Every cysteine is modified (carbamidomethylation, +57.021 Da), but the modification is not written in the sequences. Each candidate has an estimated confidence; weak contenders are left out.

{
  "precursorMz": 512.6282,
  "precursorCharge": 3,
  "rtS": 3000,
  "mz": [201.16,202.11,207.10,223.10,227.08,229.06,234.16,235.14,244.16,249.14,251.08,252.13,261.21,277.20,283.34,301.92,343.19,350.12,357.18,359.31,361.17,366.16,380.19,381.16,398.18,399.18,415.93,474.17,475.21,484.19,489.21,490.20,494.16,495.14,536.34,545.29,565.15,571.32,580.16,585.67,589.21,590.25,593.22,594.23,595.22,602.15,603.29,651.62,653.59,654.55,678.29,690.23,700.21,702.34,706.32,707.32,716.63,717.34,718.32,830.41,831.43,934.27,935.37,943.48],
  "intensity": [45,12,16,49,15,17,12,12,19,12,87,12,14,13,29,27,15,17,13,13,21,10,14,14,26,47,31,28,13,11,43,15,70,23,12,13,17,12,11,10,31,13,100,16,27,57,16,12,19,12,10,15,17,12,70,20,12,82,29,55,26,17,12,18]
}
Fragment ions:
b_5 593.22
b_2 251.08
y_5 717.34
b_4 494.16
b_6 706.32
y_4 602.15
y_6 830.41
a_2 223.10
y_3 489.21
y_6^2+ 415.93
y_5 iso1 718.32
y_6 iso1 831.43
b_4 iso1 495.14
b_3-H2O 361.17
b_6 iso1 707.32
y_7 943.48
b_5 iso1 594.23
y_4 iso1 603.29
y_3 iso1 490.20
y_5^2+ 359.31
Proposed peptide: HLQDVLLDIWRK
Est. probability: 99%
Mods: none; Theoretical neutral mass: 1534.8620 Da; Matched intensity: 53%; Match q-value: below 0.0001; Order not fixed by the main ion series: H1-L2, Q3-D4, W10-K12

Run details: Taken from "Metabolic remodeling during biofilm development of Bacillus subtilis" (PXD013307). Source species: Bacillus subtilis subsp. subtilis NCIB 3610 = ATCC 6051 = DSM 10. The enzyme used for digestion was trypsin. Ions fragmented via HCD. Fragment m/z values are accurate only to about 0.5.